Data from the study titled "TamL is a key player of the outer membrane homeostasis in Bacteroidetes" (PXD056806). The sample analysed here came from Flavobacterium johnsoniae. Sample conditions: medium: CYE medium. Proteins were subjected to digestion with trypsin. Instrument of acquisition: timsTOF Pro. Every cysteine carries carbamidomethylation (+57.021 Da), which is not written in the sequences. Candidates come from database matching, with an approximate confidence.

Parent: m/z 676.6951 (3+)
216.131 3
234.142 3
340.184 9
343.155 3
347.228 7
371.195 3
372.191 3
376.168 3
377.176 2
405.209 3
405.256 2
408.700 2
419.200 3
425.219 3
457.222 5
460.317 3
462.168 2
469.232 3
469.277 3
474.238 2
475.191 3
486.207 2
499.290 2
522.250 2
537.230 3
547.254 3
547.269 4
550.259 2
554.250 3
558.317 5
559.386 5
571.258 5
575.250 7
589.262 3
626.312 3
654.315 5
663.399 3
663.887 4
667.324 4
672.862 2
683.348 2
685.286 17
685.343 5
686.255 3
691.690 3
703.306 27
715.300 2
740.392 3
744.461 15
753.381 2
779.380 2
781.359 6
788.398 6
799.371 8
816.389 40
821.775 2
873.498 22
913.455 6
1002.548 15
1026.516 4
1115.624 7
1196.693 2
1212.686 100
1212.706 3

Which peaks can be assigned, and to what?
216.13 y2-H2O, 234.14 y2, 340.18 int. PLE, 347.23 y3, 371.20 b3, 460.32 y4, 462.17 int. EMSN, 469.23 int. PLEE, 558.32 y10++, 559.39 y5, 571.26 b5-H2O, 589.26 b5, 663.40 y12++, 685.29 b6-H2O, 703.31 b6, 744.46 y7, 788.40 a7, 799.37 b7-NH3, 816.39 b7, 873.50 y8, 913.46 b8, 1002.55 y9, 1026.52 b9, 1115.62 y10, 1212.69 y11

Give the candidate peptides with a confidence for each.
IQEMSNIPLEEGQVIISK (prob. 99%)

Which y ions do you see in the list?
y2, y3, y4, y5, y7, y8, y9, y10, y11 and y12.

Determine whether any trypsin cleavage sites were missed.
Zero missed sites.

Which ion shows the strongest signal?
The peak at m/z 1212.686 comes from y11, that is, the last 11 residues (PLEEGQVIISK), charge 1+.